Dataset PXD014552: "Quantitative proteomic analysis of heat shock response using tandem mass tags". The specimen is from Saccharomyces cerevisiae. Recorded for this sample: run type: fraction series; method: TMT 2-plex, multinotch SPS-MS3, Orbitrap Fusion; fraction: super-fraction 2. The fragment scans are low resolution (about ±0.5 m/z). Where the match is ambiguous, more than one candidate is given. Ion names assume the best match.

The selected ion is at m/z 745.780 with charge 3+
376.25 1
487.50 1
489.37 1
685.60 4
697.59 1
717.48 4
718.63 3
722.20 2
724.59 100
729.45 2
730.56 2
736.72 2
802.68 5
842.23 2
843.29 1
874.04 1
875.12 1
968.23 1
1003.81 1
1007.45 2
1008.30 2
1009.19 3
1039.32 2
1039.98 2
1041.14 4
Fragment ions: -
Best match: no reliable match
Precursor neutral mass: 2234.318 Da